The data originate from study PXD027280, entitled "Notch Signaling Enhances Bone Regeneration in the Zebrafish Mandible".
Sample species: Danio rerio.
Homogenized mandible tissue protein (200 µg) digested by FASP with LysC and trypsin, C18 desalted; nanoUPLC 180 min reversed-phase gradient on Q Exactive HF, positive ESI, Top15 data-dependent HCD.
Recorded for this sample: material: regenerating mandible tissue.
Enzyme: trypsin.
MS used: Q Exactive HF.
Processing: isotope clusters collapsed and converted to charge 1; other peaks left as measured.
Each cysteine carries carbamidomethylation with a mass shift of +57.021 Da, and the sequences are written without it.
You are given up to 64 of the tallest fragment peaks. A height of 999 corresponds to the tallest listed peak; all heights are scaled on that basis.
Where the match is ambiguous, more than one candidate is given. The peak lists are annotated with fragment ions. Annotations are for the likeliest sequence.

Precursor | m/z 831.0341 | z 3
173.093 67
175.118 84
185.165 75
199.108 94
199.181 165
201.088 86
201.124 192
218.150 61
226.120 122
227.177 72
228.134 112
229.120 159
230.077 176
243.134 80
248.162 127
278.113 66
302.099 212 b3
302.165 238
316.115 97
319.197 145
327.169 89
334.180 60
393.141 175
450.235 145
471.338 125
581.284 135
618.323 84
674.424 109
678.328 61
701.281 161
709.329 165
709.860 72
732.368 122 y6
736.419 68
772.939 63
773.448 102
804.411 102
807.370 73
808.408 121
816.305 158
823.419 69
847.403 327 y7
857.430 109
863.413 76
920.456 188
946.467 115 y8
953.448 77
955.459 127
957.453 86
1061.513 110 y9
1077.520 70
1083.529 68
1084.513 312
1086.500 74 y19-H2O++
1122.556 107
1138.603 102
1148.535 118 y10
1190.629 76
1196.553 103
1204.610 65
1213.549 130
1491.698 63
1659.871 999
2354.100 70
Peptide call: DGELPMEDDIDLSDVDLDDLEK (confidence 90%)
PTMs: none; Formula: C103H163N23O46S; Monoisotopic mass: 2490.0843 Da; Mass error: -1.5 ppm; Matched intensity: 13%; Cleavages seen: 6 of 21; Source protein: Protein disulfide-isomerase A6 (pdia6, Q803F3); Residues: 416-437